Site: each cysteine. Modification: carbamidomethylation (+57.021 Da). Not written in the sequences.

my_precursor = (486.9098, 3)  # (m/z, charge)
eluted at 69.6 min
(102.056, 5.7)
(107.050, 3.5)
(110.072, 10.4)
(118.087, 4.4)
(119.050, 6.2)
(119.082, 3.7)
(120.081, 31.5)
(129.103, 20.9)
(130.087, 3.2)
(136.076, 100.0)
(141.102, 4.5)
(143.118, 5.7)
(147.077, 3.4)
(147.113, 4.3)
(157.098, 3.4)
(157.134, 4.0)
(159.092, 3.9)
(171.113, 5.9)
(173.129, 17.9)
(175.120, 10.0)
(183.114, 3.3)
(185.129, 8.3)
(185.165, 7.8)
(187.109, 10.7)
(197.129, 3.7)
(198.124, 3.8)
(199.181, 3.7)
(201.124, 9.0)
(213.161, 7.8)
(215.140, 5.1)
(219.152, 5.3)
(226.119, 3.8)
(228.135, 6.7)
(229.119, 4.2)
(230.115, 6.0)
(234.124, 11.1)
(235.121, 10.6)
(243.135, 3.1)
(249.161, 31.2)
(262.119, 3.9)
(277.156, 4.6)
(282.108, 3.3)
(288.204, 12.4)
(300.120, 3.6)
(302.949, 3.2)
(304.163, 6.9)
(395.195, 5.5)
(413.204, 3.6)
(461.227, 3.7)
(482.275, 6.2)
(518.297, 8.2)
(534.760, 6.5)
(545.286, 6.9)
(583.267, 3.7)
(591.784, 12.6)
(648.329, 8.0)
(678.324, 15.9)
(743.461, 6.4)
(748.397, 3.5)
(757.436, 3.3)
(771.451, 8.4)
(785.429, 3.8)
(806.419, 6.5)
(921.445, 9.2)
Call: YLNFDKCTELR - 99%
Modified residues: only the fixed ones; Formula: C64H99N17O20S; Monoisotopic mass: 1457.6973 Da; Error: +7.0 ppm; Matched intensity: 55%; Bond coverage: 9 of 10; Protein: Vitellogenin (NEMVEDRAFT_v1g205229, A7S177); Taxon: Nematostella vectensis; Peptide ends: one end was not made by the enzyme; Order not fixed by the main ion series: T8-E9
Interpreted peaks:
immonium E 102.06
immonium F 120.08
immonium Y 136.08
y1 175.12
int EL-CO 215.14
int LN 228.14
int NF-CO 234.12
int EL 243.14
a2 249.16
int NF 262.12
b2 277.16
y2 288.20
y6-NH3++ 395.20
y7++ 461.23
y4 518.30
y8++ 534.76
y9-NH3++ 583.27
y9++ 591.78
y10++ 648.33
y5 678.32
y6 806.42
y7 921.45

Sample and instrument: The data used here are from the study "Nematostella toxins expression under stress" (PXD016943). The sample was prepared from Nematostella vectensis. Protease: trypsin. For these measurements the instrument was Q Exactive and fragmentation was done by HCD.